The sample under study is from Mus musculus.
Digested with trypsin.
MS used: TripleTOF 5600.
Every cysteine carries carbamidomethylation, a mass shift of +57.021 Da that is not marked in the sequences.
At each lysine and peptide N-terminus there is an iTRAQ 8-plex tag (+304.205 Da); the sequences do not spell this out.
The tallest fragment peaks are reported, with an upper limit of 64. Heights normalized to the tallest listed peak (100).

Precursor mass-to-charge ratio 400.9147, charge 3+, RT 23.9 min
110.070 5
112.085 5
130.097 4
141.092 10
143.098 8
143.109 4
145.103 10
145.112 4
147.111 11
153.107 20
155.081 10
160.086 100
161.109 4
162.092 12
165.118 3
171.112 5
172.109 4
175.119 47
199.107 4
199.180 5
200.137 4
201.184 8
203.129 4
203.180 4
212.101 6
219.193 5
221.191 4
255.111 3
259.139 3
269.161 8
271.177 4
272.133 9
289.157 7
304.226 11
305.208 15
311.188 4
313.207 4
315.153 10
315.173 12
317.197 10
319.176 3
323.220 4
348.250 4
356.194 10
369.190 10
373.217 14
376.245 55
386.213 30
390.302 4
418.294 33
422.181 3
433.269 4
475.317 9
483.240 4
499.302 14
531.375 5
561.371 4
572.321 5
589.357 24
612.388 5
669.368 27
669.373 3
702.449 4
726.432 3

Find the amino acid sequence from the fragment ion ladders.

The precursor ion at m/z 400.9147 carries charge 3+, so its neutral mass is 1199.722 Da.

For the y series, read from the C-terminus and start from water plus a proton (19.018):
y1 175.119: +156.101 = R
y2 289.157: +114.038 = N
y3 386.213: +97.056 = P
y4 499.302: +113.089 = L/I
y5 612.388: +113.086 = L/I
y6 726.432: +114.044 = N
Subtract the last y ion from the whole peptide (MH+): 474.30 = a gap that fits A + V, or G + L/I, after taking off the terminal +304.21 (order open)

b ladder from the N-terminus, baseline proton = 1.007:
b1 376.245: +375.238 = A with the terminal +304.21
b2 475.317: +99.072 = V
b3 589.357: +114.040 = N
b4 702.449: +113.092 = L/I

It matches AVNILPNR, which is 1199.729 Da by calculation. Telling L from I takes more than these masses.

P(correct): 99%
Peak labels: 376.245: b1, 175.119: y1, 386.213: y3, 589.357: b3, 499.302: y4, 369.190: y3-NH3, 475.317: b2, 272.133: y2-NH3, 289.157: y2, 612.388: y5, 112.085: R-NH3 immonium, 348.250: a1, 702.449: b4, 561.371: a3, 726.432: y6